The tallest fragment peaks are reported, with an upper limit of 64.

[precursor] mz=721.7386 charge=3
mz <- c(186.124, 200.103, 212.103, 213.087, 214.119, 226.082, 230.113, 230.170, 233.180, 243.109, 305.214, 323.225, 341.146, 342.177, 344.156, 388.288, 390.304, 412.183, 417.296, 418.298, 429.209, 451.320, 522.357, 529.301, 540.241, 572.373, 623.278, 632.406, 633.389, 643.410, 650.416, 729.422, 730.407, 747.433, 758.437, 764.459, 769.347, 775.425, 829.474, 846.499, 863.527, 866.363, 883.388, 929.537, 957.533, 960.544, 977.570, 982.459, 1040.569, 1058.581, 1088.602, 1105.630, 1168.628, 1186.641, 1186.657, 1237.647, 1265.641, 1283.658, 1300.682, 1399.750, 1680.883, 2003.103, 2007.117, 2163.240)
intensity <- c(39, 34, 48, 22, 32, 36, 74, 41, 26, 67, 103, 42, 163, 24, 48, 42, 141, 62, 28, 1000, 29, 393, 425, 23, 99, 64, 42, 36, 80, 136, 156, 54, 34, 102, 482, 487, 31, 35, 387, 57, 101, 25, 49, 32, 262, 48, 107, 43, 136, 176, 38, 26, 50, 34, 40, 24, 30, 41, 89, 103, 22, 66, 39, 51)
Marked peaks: 418.298 (b1), 764.459 (y4), 758.437 (b5), 522.357 (y2), 451.320 (y1), 829.474 (b6), 957.533 (b7), 1058.581 (b8), 341.146 (internal PGAD), 650.416 (y3), 390.304 (a1), 1040.569 (b8-H2O), 643.410 (b4), 977.570 (y6), 305.214 (intact tag), 1399.750 (b11), 747.433 (y4-NH3), 863.527 (y5), 540.241 (internal PGADAQ), 1300.682 (b10), 633.389 (y3-NH3), 230.113 (internal QT), 243.109 (internal QN), 572.373 (b3), 412.183 (internal PGADA), 846.499 (y5-NH3), 1168.628 (b9-H2O), 212.103 (internal QT-H2O), 960.544 (y6-NH3), 344.156 (internal TQN), 1283.658 (b10-NH3), 186.124 (internal NV-CO), 1088.602 (y7-NH3), 632.406 (y3-H2O), 1186.641 (b9), 200.103 (internal AQ), 214.119 (internal NV), 929.537 (a7), 429.209 (internal AQTQ), 1105.630 (y7), 342.177 (internal QNV)
Peptide candidates:
  [+304.2071]-IPGADAQTQNVNQAK[+304.2071] [0.99]
Modifications: a TMTpro tag on the N-terminus and a TMTpro tag on K15; Elemental formula: C80[13C]14H157N23[15N]4O30; Calculated monoisotopic mass: 2162.1941 Da; Mass error: -0.0 ppm; Share of listed intensity explained: 88%; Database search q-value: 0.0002; Protein: Melanoma-associated antigen D1 (Maged1, Q9ES73); Species: Rattus norvegicus; Measured neutral mass: 2162.194 Da; Residues whose order the peaks leave open: P2-G3

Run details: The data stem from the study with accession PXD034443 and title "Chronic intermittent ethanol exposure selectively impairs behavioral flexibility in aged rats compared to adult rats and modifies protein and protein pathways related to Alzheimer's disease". Material from Rattus norvegicus was analysed. Conditions of this sample: material: hippocampus; time: aged (70 weeks old at start); tmt mix: ethanol gavage and water gavage rats; fraction: 4. Digestion was done with trypsin. Data were collected on Q Exactive HF.